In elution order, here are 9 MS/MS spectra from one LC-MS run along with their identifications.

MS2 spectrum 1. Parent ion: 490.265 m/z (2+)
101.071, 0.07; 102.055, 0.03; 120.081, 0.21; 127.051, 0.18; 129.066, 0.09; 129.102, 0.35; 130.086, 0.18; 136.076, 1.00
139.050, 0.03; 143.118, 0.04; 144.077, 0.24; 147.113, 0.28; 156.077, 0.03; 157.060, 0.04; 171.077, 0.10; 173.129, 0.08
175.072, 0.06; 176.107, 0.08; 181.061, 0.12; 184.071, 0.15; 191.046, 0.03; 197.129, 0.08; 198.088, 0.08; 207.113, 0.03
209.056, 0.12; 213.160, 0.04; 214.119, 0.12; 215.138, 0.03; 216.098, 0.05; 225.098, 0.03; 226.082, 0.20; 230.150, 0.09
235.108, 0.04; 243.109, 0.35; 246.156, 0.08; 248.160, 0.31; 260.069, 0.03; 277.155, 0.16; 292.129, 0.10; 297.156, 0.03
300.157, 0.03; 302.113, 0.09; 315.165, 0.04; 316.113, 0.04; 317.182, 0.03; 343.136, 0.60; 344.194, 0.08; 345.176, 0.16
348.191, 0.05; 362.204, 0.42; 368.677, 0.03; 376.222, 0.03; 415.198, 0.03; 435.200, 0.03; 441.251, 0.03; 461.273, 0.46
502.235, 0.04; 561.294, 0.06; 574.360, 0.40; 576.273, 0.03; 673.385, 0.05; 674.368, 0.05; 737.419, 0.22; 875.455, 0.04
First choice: NGAYLVNTK
Probability: 99%
Also possible: none close
Explained intensity: 68% | Bond coverage: 6 of 8 | Precursor neutral mass: 978.515 Da
Ions assigned:
147.113,y1
248.160,y2
362.204,y3
461.273,y4
574.360,y5
737.419,y6
243.109,b3
129.102,y1-H2O
130.086,y1-NH3
230.150,y2-H2O
344.194,y3-H2O
345.176,y3-NH3
225.098,b3-H2O
226.082,b3-NH3
502.235,b5-NH3
144.077,a2
101.071,int(GA-CO)
129.066,int(GA)
198.088,int(NT-H2O)
207.113,int(AY-CO)
213.160,int(LV)
214.119,int(VN)
216.098,int(NT)
235.108,int(AY)
277.155,int(YL)
292.129,int(GAY)
297.156,int(VNT-H2O)
315.165,int(VNT)
348.191,int(AYL)
376.222,int(YLV)
136.076,Y immonium

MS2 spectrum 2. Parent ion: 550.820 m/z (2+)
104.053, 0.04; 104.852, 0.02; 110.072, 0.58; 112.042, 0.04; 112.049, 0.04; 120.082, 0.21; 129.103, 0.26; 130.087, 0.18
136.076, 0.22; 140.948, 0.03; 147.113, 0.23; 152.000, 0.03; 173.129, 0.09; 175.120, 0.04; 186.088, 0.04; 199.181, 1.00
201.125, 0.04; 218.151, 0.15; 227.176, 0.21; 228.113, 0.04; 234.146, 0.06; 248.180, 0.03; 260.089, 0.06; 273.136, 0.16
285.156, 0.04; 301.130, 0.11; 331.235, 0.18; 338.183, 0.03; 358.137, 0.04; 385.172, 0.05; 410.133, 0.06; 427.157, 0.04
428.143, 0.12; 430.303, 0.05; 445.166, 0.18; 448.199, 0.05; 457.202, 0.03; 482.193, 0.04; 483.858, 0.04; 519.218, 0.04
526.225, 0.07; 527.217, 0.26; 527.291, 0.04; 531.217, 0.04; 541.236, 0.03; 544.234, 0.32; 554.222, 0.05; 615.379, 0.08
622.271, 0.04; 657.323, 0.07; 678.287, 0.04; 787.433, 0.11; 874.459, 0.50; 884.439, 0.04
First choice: ILSQNDGLIK
Probability: 90%
Also possible: none close
Explained intensity: 42% | Bond coverage: 4 of 9 | Precursor neutral mass: 1099.625 Da
Ions assigned:
147.113,y1
430.303,y4
787.433,y7
874.459,y8
227.176,b2
129.103,y1-H2O
130.087,y1-NH3
199.181,a2
358.137,int(QND)
445.166,int(SQND)

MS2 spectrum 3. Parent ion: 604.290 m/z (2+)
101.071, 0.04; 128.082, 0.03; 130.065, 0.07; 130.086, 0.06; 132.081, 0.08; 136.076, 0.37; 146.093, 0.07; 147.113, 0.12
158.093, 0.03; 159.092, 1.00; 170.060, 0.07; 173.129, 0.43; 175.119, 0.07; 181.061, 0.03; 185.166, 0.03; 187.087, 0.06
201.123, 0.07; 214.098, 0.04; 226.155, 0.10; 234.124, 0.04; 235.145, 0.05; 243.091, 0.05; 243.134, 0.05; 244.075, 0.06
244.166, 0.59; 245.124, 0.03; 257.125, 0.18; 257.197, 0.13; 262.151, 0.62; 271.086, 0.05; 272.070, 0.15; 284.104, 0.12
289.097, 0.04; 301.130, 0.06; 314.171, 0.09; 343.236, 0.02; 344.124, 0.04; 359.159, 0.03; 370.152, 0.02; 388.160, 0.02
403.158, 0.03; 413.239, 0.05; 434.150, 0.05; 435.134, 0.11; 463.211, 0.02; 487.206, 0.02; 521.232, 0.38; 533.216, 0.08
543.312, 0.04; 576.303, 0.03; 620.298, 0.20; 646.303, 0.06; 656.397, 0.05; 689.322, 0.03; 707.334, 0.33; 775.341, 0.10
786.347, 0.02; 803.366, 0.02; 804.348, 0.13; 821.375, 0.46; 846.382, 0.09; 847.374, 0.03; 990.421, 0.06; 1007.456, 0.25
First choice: SLWNSVGSDSR
Probability: 99%
Also possible: none close
Explained intensity: 54% | Bond coverage: 7 of 10 | Precursor neutral mass: 1206.565 Da
Ions assigned:
175.119,y1
262.151,y2
521.232,y5
620.298,y6
707.334,y7
821.375,y8
1007.456,y9
201.123,b2
158.093,y1-NH3
245.124,y2-NH3
689.322,y7-H2O
803.366,y8-H2O
804.348,y8-NH3
990.421,y9-NH3
173.129,a2
301.130,int(WN)
370.152,int(WNS-H2O)
388.160,int(WNS)
159.092,W immonium

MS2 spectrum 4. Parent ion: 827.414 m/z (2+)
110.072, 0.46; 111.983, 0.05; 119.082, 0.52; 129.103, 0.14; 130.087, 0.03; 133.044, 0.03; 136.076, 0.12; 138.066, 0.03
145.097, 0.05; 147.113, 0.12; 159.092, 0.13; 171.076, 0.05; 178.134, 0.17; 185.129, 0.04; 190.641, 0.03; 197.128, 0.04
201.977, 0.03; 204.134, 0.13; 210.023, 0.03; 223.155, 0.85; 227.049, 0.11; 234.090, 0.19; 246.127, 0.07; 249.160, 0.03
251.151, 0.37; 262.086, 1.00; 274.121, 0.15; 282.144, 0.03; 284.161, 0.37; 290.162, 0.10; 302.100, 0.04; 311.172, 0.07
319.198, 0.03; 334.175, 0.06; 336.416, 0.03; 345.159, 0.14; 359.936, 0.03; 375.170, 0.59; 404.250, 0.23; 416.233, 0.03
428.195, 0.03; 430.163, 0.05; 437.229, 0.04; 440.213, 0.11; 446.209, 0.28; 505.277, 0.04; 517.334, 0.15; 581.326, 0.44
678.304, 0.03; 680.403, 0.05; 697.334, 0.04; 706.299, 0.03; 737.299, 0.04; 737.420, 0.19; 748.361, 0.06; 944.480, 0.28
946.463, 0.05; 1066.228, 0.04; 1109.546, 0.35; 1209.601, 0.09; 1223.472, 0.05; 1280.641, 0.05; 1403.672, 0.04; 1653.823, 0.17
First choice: TC(+57.02)LAVGADEGYLISGK
Probability: 99%
Also possible: none close
Explained intensity: 43% | Bond coverage: 10 of 15 | Precursor neutral mass: 1652.813 Da
Ions assigned:
147.113,y1
204.134,y2
404.250,y4
517.334,y5
680.403,y6
737.420,y7
1109.546,y11
262.086,b2
375.170,b3
446.209,b4
129.103,y1-H2O
130.087,y1-NH3
428.195,b4-H2O
234.090,a2
1653.823,parent
302.100,int(DEG)
334.175,int(GYL)
345.159,int(C(+57.02)LA)
133.044,C(cam) immonium
136.076,Y immonium

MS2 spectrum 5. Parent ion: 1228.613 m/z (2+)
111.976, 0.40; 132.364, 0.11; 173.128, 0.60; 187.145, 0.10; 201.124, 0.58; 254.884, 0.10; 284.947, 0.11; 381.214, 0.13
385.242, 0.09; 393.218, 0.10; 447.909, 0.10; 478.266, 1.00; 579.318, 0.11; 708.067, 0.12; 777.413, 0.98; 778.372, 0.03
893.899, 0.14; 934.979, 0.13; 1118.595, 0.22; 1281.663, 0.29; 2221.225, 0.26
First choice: TVIANATGC(+57.02)SSIYGGNLPTTPYAK
Probability: 90%
Also possible: none close
Explained intensity: 70% | Bond coverage: 8 of 23 | Precursor neutral mass: 2455.211 Da
Ions assigned:
381.214,y3
478.266,y4
579.318,y5
777.413,y7
1118.595,y11
1281.663,y12
201.124,b2
385.242,b4
173.128,a2

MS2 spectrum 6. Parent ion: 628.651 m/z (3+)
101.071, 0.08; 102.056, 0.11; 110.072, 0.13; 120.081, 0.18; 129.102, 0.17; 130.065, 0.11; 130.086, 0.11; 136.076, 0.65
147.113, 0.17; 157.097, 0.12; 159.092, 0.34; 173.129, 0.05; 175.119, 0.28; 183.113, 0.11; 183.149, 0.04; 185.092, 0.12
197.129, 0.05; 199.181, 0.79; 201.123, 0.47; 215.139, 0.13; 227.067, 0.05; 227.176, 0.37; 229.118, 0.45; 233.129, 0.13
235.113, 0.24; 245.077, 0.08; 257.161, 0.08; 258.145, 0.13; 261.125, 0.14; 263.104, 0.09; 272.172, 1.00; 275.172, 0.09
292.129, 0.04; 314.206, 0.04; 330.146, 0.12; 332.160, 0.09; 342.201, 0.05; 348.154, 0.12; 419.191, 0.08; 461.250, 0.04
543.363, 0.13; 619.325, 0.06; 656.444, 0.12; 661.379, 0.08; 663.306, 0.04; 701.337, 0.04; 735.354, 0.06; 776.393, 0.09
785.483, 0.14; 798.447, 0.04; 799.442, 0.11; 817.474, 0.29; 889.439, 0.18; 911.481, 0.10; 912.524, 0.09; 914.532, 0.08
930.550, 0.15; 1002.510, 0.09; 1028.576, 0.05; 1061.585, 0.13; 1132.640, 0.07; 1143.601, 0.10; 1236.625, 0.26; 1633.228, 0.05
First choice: EDLSSGYAMLGVMINKR
Probability: 90%
Also possible: none close
Explained intensity: 19% | Bond coverage: 7 of 16 | Precursor neutral mass: 1882.931 Da
Ions assigned:
175.119,y1
661.379,y5
817.474,y7
930.550,y8
1061.585,y9
1132.640,y10
245.077,b2
257.161,y4-NH3 2+
227.067,b2-H2O
102.056,a1
136.076,Y immonium
Likely interfering peptide: IDNEELAALLR, 2+, precursor 628.85. Ions: b2 229.118, y5 543.363, y6 656.444, y7 785.483, y8 914.532, y9 1028.576, y10 1143.601

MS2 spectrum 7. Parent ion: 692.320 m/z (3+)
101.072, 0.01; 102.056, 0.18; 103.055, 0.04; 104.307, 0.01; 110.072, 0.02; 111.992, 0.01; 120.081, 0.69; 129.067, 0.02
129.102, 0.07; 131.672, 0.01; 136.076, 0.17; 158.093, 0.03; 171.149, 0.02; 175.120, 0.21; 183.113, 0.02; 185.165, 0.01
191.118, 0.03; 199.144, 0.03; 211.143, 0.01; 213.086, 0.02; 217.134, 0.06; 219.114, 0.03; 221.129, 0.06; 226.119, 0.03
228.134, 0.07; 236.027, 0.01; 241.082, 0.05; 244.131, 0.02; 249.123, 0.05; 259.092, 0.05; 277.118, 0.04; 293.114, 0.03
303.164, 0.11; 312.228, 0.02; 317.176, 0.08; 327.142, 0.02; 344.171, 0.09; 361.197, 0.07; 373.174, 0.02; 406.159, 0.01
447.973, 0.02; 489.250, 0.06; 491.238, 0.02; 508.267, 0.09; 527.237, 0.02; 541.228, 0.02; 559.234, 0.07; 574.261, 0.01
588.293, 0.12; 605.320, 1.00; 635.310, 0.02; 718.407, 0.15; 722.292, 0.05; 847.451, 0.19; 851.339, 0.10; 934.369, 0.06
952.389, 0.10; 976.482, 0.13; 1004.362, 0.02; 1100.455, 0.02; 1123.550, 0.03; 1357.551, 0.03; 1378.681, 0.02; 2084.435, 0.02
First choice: KDEADYETFEEIPFWR
Probability: 99%
Also possible: none close
Explained intensity: 83% | Bond coverage: 13 of 15 | Precursor neutral mass: 2073.938 Da
Ions assigned:
175.120,y1
361.197,y2
508.267,y3
605.320,y4
303.164,y4 2+
718.407,y5
847.451,y6
976.482,y7
1123.550,y8
244.131,b2
373.174,b3
559.234,b5
722.292,b6
851.339,b7
952.389,b8
1357.551,b11
158.093,y1-NH3
344.171,y2-NH3
491.238,y3-NH3
588.293,y4-NH3
226.119,b2-H2O
541.228,b5-H2O
934.369,b8-H2O
211.143,int(IP)
221.129,int(TF-CO)
241.082,int(EE-H2O)
249.123,int(TF)
259.092,int(EE)
277.118,int(FE)
293.114,int(YE)
406.159,int(FEE)
102.056,E immonium
120.081,F immonium
136.076,Y immonium

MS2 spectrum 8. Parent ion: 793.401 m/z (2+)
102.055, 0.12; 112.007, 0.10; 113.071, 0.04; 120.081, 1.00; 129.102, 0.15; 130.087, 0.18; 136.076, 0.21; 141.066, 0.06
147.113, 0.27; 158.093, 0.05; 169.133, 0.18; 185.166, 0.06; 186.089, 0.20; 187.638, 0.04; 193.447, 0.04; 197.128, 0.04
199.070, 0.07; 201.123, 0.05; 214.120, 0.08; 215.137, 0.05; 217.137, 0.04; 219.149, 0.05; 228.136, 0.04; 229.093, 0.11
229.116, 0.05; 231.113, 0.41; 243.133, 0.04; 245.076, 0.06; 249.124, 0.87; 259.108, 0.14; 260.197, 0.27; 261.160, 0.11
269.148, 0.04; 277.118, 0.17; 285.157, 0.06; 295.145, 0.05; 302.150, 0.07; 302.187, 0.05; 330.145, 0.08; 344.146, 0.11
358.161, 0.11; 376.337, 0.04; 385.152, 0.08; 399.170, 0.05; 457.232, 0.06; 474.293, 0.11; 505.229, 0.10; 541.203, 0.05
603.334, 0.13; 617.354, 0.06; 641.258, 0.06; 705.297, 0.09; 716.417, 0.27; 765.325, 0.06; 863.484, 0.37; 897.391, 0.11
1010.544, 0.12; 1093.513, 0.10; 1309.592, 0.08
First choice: EFANNFFLEDVIK
Probability: 99%
Also possible: none close
Explained intensity: 69% | Bond coverage: 8 of 12 | Precursor neutral mass: 1584.787 Da
Ions assigned:
147.113,y1
260.197,y2
474.293,y4
603.334,y5
716.417,y6
863.484,y7
1010.544,y8
277.118,b2
129.102,y1-H2O
130.087,y1-NH3
259.108,b2-H2O
330.145,b3-H2O
705.297,b6-H2O
102.055,a1
249.124,a2
158.093,int(AN-CO)
186.089,int(AN)
215.137,int(LE-CO)
229.093,int(NN)
243.133,int(LE)
245.076,int(ED)
261.160,int(FL)
295.145,int(FF)
344.146,int(EDV)
358.161,int(LED)
457.232,int(LEDV)
505.229,int(FLED)
120.081,F immonium

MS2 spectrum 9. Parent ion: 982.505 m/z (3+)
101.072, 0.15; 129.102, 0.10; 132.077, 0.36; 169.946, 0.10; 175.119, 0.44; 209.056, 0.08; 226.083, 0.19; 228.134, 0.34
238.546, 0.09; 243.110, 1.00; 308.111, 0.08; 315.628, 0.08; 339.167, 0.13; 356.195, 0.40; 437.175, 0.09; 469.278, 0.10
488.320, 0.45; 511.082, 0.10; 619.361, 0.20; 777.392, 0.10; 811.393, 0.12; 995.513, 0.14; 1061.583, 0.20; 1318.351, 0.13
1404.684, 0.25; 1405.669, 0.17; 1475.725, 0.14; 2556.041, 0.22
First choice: NQILSNTGIAM(+15.99)LAQANNNSQQVMSLLR
Probability: 90%
Also possible: none close
Explained intensity: 65% | Bond coverage: 7 of 26 | Precursor neutral mass: 2944.493 Da
Ions assigned:
175.119,y1
488.320,y4
619.361,y5
1061.583,y9
243.110,b2
356.195,b3
469.278,b4
226.083,b2-NH3
339.167,b3-NH3
811.393,b8-NH3
995.513,b10-NH3
228.134,int(QV)
101.072,Q immonium

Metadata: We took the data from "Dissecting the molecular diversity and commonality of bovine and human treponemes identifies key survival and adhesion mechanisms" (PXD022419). Experimental condition: organism: Treponema pedis; material: cell pellet. Digest: trypsin. Note that the instrument was Q Exactive.